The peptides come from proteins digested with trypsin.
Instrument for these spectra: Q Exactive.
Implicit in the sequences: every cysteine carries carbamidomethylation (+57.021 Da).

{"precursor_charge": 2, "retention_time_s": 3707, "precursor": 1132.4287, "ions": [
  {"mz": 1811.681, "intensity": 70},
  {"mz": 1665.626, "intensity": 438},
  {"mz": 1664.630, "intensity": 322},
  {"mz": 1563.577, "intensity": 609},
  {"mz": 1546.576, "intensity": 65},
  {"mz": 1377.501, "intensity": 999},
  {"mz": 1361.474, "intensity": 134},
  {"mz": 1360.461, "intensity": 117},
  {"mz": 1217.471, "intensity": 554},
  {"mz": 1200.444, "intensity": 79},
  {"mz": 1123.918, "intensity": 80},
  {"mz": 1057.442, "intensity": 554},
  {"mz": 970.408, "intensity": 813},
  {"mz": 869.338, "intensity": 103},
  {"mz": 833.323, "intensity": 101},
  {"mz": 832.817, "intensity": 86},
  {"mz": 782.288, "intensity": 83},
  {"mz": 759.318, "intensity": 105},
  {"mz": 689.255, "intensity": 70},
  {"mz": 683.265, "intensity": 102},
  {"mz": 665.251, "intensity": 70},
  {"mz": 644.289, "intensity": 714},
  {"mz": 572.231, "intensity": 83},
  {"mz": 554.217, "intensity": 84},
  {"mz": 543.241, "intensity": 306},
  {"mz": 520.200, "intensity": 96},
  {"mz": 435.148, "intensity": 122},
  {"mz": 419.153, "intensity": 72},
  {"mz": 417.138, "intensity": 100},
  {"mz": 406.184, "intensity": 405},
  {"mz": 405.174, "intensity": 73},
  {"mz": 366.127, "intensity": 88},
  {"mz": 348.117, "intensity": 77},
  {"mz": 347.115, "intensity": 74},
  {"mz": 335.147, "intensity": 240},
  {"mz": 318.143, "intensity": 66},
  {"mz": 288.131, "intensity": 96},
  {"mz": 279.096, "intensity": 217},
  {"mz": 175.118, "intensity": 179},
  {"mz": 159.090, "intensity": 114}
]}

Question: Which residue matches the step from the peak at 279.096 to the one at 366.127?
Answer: That is a gap of 87.031, so it matches serine (S) (residue mass 87.032).

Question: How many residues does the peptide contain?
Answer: The peptide has 18 residues.

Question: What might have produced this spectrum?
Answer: YDSSFTWCCSPNDTHACR, 0.99

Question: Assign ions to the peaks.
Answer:
W immonium	159.090
y1	175.118
b2	279.096
int TW	288.131
y2	335.147
int WC	347.115
b3-H2O	348.117
b3	366.127
y3	406.184
b4-H2O	435.148
y4	543.241
y5	644.289
b6-H2O	683.265
y11^2	689.255
y6	759.318
y12^2	782.288
y13^2	832.817
y13^2+i	833.323
b7-H2O	869.338
y8	970.408
y9	1057.442
precursor-NH3^2	1123.918
y10-NH3	1200.444
y10	1217.471
y11	1377.501
y12	1563.577
y13	1664.630
y13+i	1665.626
y14	1811.681